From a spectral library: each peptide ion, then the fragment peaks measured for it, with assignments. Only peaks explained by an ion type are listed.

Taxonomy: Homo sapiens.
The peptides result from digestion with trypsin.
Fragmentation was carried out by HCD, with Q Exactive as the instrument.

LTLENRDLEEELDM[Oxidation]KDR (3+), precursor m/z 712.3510
#1 m=102.056 h=0.26 <imm E>
#2 m=175.119 h=1.00 <y1>
#3 m=187.144 h=0.96 <a2>
#4 m=197.128 h=0.37 <b2-H2O>
#5 m=215.139 h=0.82 <b2>
#6 m=274.142 h=0.10 <y4-H2O++>
#7 m=283.141 h=0.35 <y4++>
#8 m=501.279 h=0.32 <y4-CH4SO>
#9 m=565.273 h=0.14 <y4>
#10 m=640.971 h=0.12 <y15+++>
#11 m=674.646 h=0.15 <y16+++>
#12 m=680.309 h=0.15 <y5>
#13 m=793.377 h=0.12 <y6>
#14 m=839.886 h=0.13 <y13++>
#15 m=842.432 h=0.12 <b7>
#16 m=872.409 h=0.15 <y14-CH4SO++>
#17 m=904.393 h=0.16 <y14++>
#18 m=928.949 h=0.60 <y15-CH4SO++>
#19 m=960.939 h=0.66 <y15++>
#20 m=1011.471 h=0.31 <y16++>
Confidence in the match: secure